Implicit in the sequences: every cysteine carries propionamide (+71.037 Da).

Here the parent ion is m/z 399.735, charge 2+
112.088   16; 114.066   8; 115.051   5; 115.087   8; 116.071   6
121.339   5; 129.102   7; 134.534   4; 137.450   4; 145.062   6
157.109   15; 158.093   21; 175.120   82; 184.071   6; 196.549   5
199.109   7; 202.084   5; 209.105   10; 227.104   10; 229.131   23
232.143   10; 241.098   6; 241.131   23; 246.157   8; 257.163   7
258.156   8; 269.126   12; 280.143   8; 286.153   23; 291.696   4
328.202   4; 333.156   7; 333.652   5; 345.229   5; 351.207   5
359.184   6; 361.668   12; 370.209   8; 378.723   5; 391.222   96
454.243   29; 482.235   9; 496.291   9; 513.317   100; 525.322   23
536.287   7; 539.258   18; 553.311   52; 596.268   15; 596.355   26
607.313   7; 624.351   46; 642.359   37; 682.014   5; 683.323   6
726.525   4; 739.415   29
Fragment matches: y(1) = 175.12 | y(2) = 246.16 | y(3) = 345.23 | y(5) = 513.32 | y(5)^2 = 257.16 | y(6) = 642.36 | b(2) = 286.15 | b(4) = 454.24 | b(5) = 553.31 | b(6) = 624.35 | y(1)-H2O = 157.11 | y(1)-NH3 = 158.09 | y(2)-NH3 = 229.13 | y(3)-NH3 = 328.20 | y(5)-NH3 = 496.29 | b(2)-NH3 = 269.13 | b(5)-NH3 = 536.29 | a(2) = 258.16 | a(6) = 596.36 | parent-NH3^2 = 391.22 | internal-EP-CO = 199.11 | internal-EP = 227.10 | R-NH3 immonium = 112.09
Proposed sequence: REPAVAR (prob. 98%)
Chemical formula: C33H59N13O10 | Calculated mass: 797.4508 Da | Matched intensity: 68% | Backbone bonds with an ion: 5 of 6 | Source protein: Glycolate oxidase iron-sulfur subunit (SAMN02745219_02945, A0A1M6KQL2) | Precursor neutral mass: 797.455 Da | Order taken from the database: P3-A4

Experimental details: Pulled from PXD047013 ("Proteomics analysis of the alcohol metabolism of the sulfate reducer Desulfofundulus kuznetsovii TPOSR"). Source species: Desulfofundulus sp. TPOSR. Sample conditions: strain: TPOSR (DSM 110707); genome: GCF_011393055.1; material: cells; treatment: lactate (20 mM) as electron donor; time: mid-exponential phase. For digestion, trypsin was used. Measured on Orbitrap Exploris 480 (HCD).